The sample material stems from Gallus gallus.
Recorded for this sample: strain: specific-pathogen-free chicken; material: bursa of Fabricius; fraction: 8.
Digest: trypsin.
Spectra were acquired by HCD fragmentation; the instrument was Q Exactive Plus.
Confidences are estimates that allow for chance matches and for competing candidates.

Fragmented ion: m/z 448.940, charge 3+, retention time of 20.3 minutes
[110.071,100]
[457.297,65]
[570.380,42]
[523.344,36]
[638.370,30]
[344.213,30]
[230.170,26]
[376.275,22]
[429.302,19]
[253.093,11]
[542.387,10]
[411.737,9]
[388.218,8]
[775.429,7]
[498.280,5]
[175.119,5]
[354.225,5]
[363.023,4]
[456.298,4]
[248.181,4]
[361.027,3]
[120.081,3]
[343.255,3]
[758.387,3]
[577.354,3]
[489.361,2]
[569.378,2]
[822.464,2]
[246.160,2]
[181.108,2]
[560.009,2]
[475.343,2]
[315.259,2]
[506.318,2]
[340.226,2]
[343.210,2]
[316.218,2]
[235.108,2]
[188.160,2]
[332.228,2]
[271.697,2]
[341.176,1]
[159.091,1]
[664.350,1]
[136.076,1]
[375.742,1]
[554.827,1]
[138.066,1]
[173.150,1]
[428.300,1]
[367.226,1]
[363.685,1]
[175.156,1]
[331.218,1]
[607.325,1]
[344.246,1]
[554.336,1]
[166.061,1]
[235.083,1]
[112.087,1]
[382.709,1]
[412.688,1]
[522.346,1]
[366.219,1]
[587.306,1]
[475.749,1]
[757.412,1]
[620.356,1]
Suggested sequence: [TMT6plex]-NLIHDFK[TMT6plex] (99%)
Elemental formula: C57[13C]8H103N13[15N]2O15
Matched intensity: 83%
Backbone bonds with an ion: 6 of 6
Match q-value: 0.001
Observed mass: 1343.798 Da
Order not shown by the fragments: none
Annotated peaks:
- imm(H), 110.071
- imm(F), 120.081
- cleaved tag, 230.170
- int(HD), 253.093
- a1, 316.218
- b1, 344.213
- b4++, 354.225
- y1, 376.275
- y4++, 388.218
- b5++, 411.737
- a2, 429.302
- b2, 457.297
- y2-NH3, 506.318
- y2, 523.344
- a3, 542.387
- b3, 570.380
- y3-H2O, 620.356
- y3, 638.370
- y4-H2O, 757.412
- y4, 775.429
- b5, 822.464